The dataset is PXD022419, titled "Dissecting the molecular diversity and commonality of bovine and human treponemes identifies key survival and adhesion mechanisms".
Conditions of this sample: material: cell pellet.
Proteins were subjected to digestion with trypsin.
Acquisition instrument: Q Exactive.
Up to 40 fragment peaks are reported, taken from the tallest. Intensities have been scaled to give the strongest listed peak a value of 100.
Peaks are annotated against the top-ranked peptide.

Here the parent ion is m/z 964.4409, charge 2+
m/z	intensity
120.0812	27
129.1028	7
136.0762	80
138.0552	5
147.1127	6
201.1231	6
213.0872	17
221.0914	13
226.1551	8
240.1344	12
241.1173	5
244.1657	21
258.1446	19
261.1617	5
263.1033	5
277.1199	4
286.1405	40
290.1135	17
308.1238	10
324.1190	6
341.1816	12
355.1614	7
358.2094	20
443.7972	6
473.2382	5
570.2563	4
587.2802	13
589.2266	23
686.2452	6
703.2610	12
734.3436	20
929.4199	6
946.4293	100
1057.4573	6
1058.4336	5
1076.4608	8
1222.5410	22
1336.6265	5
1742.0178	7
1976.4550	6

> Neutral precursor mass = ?
A neutral mass of 1926.867 Da follows from (m/z − 1.00728) × 2.

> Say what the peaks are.
946.4293 (y8+), 136.0762 (imm. Y), 286.1405 (b3+), 120.0812 (imm. F), 589.2266 (int(PDFND)), 1222.5410 (y10+), 244.1657 (y2+), 734.3436 (y6+), 358.2094 (y3+), 258.1446 (a3+), 290.1135 (int(YGS-H2O)), 213.0872 (int(PD)), 587.2802 (y5+), 221.0914 (int(YG)), 341.1816 (y3-NH3+), 308.1238 (int(YGS)), 226.1551 (y2-H2O+), 129.1028 (y1-H2O+), 1057.4573 (y9-H2O+), 147.1127 (y1+), 201.1231 (int(SL)), 473.2382 (y4+), 261.1617 (int(LF)), 263.1033 (int(DF)), 570.2563 (y5-NH3+), 277.1199 (int(FE))

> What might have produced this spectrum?
DGLYGSLFEPDFNDNPK (99%)

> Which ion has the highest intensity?
The signal at m/z 946.4293 corresponds to y8+, namely the last 8 residues (PDFNDNPK), charge 1+.

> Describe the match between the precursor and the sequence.
The theoretical m/z is 964.4391, which gives an error of +1.9 ppm.